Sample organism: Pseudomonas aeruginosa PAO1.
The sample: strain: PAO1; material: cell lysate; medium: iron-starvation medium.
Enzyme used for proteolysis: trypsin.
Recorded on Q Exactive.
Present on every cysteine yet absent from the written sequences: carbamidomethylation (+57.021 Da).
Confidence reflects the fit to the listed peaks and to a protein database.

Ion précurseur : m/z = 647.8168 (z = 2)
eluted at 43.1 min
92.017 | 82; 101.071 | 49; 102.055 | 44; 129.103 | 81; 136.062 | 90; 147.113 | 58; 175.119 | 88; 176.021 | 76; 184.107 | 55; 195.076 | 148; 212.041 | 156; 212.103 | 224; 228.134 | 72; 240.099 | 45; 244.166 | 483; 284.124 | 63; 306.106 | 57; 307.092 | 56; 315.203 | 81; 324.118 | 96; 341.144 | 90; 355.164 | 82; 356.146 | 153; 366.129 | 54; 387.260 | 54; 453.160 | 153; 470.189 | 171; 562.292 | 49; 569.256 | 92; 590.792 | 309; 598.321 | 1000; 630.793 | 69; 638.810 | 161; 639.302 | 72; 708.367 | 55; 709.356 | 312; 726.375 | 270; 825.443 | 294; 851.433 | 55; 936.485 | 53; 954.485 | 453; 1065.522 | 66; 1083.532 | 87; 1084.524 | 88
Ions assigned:
147.113  y1 +K
244.166  y2 +P
315.203  y3 +A
598.321  y6 +PGE
726.375  y7 +Q
825.443  y8 +V
954.485  y9 +E
1083.532  y10 +E
590.792  y11^2 +P
212.103  b2 +NP
341.144  b3 +E
470.189  b4 +E
569.256  b5 +V
129.103  y1-18
708.367  y7-18
709.356  y7-17
936.485  y9-18
1065.522  y10-18
195.076  b2-17
324.118  b3-17
453.160  b4-17
184.107  a2
638.810  precursor-18^2
639.302  precursor-17^2
228.134  internal VQ
284.124  internal PGE
355.164  internal PGEA
356.146  internal PEE
101.071  imm Q
102.055  imm E
Best hit: NPEEVQPGEAPK (confidence 99%)
Molecular formula: C55H87N15O21; Precursor mass error: -0.8 ppm; Backbone bonds with an ion: 9 of 11; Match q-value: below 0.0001; From protein: DUF2333 family protein (PA4842, Q9HUW8); Taxon: Pseudomonas aeruginosa